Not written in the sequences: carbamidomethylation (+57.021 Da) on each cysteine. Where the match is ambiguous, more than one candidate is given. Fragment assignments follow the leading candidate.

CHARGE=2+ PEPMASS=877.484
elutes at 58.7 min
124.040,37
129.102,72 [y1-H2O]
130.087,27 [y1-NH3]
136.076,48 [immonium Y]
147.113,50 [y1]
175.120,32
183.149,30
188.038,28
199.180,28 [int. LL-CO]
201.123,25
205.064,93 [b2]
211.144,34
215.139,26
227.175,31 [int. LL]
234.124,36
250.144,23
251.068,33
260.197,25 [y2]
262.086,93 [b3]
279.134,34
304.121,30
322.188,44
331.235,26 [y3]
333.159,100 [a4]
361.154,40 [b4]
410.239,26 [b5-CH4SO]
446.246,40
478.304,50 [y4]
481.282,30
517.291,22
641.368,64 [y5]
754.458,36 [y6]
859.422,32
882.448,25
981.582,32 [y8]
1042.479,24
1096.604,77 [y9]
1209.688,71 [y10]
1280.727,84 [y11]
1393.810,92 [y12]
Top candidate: GM[Oxidation]GVLALDNLLYFALK (high)
Modified residues: oxidation on M2 | Formula: C82H132N18O22S | Calculated mass: 1752.9484 Da | Explained intensity: 66% | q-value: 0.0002 | Source protein: ELMO domain-containing protein (pdam_00005067, A0A3M6T6U1) | Location: 232-247

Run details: In terms of species, the sample is from Pocillopora acuta. Experimental condition: material: whole larvae (pool of 10); time: stage 4 settler. Proteolytic enzyme: trypsin. Fragment spectra were generated by HCD and measured on Q Exactive HF.